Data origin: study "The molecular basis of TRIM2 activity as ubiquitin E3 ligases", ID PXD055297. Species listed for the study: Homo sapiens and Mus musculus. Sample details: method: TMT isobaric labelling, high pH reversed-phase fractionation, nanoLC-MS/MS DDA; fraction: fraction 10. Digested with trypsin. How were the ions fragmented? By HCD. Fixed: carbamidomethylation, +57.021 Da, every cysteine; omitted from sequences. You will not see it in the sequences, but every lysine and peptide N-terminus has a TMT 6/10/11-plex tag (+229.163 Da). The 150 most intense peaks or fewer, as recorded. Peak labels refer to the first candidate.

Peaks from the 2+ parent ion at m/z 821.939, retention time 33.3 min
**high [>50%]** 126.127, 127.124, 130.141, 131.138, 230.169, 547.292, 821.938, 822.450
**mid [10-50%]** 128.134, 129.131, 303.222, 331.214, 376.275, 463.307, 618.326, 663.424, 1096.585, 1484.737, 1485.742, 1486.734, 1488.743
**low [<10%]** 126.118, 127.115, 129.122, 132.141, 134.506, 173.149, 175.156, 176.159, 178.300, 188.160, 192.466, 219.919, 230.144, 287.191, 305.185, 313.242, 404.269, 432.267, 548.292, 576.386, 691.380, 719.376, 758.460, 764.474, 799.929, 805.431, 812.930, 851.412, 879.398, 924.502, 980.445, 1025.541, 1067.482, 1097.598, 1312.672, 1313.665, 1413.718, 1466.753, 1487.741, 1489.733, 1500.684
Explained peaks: y1 +K (376.28); y2 +S (463.31); y3 +L (576.39); y4 +S (663.42); y5 +T (764.47); y6 +C (924.50); y7 +T (1025.54); y8 +A (1096.59); y10 +TD (1312.67); b1 +T (331.21); b2 +T (432.27); b3 +D (547.29); b4 +A (618.33); b5 +T (719.38); b6 +C (879.40); b7 +T (980.45); b8 +S (1067.48); a1 (303.22); a2 (404.27); a5 (691.38); a6 (851.41); precursor-H2O 2+ (812.93); precursor 2+ (821.94); intact tag (230.17); tag reporter (126.12); tag reporter (126.13); tag reporter (127.12); tag reporter (128.13); tag reporter (129.13); tag reporter (130.14); tag reporter (131.14); tag reporter 13C (132.14); b3 13C (548.29); y10 13C (1313.67)
Peptide call: TTDATCTSLSK 99%
Modifications: only the fixed ones
Formula: C62[13C]8H121N15[15N]2O25S
Calculated monoisotopic mass: 1641.8649 Da
Matched intensity: 77%
Bonds covered: 10 of 10
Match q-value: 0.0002
Precursor neutral mass: 1641.863 Da
Order not fixed by the main ion series: none